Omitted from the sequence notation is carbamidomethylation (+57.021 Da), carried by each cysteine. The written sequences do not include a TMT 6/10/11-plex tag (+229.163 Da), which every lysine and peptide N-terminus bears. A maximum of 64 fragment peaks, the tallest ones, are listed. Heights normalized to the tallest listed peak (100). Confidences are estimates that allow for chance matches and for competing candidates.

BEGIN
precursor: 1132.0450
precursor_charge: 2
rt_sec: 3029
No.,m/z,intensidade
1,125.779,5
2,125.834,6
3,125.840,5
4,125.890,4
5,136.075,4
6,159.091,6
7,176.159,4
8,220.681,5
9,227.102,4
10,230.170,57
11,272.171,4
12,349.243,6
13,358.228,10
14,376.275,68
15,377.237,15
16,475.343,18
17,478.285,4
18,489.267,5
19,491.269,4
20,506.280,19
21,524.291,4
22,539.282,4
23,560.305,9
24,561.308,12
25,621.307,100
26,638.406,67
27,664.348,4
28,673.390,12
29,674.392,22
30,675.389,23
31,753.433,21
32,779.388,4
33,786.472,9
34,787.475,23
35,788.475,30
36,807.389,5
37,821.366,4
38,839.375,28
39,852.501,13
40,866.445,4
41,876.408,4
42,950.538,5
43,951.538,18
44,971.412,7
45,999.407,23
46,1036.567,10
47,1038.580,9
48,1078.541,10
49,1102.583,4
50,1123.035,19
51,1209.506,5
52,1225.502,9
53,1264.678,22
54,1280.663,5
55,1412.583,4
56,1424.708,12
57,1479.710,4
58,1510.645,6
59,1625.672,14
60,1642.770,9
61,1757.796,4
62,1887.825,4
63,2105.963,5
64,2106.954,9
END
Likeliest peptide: FEDW[Dioxidation]CPEWVDYVK
Certainty: 0.90
PTMs: dioxidation on W4; Mass error: +2.0 ppm; Matched intensity: 65%; Cleavages seen: 11 of 12; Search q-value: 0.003; Source protein: Sulfite reductase (tusE, A0A6P1ZFL0); Residues: 22-34; Organism: Oceanidesulfovibrio marinus
Interpreted peaks: 376.28 is y1 +K; 475.34 is y2 +V; 638.41 is y3 +Y; 753.43 is y4 +D; 852.50 is y5 +V; 1038.58 is y6 +W; 1264.68 is y8 +PE; 1424.71 is y9 +C; 1642.77 is y10 +W[Dioxidation]; 1757.80 is y11 +D; 377.24 is b1 +F; 506.28 is b2 +E; 621.31 is b3 +D; 839.38 is b4 +W[Dioxidation]; 999.41 is b5 +C; 1225.50 is b7 +PE; 1510.65 is b9 +WV; 1625.67 is b10 +D; 821.37 is b4-H2O; 349.24 is a1; 478.29 is a2; 971.41 is a5; 1123.04 is prec-H2O++; 227.10 is internal PE; 136.08 is immonium Y; 159.09 is immonium W; 230.17 is cleaved tag

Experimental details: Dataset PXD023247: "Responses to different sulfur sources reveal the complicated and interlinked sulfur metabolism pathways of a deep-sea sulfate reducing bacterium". Sample: Oceanidesulfovibrio marinus. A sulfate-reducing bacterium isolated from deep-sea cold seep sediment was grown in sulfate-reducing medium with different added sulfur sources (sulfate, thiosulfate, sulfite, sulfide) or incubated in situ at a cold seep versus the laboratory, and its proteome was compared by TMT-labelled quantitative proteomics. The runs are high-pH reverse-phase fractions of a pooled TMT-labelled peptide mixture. Recorded for this sample: run type: fraction series; strain: CS1; material: cells. Cleavage enzyme: trypsin. Acquisition: HCD on Q Exactive Plus.